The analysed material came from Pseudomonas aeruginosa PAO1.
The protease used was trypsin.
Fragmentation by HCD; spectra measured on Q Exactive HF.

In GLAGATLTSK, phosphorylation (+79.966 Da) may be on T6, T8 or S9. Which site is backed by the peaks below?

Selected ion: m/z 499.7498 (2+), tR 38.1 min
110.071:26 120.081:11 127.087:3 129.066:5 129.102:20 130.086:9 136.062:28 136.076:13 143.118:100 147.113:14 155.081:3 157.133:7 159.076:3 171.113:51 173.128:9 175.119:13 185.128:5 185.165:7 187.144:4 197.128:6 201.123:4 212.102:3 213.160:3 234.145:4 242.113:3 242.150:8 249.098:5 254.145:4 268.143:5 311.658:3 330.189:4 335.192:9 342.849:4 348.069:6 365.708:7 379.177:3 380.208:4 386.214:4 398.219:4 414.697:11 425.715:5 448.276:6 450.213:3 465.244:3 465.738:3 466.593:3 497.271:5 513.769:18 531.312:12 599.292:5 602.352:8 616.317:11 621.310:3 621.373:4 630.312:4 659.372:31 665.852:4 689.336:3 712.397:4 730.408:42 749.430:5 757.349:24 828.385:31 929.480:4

A modification at T6 accounts for y3 at 335.192 and y4 at 448.276, whereas one at T8 does not. A fit to y2 at 234.145, y3 at 335.192 and y4 at 448.276 is obtained with T6 and not with S9. It is on T6, making the peptide GLAGAT(ph)LTSK.

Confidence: 0.99
Labelled peaks:
147.113	y1
234.145	y2
335.192	y3
448.276	y4
757.349	y7
379.177	y7++
828.385	y8
414.697	y8++
171.113	b2
242.150	b3
129.102	y1-H2O
130.086	y1-NH3
531.312	y5-H3PO4
602.352	y6-H3PO4
659.372	y7-H3PO4
330.189	y7-H3PO4++
730.408	y8-H3PO4
365.708	y8-H3PO4++
143.118	a2
129.066	int. AG
157.133	int. LA-CO
185.128	int. LA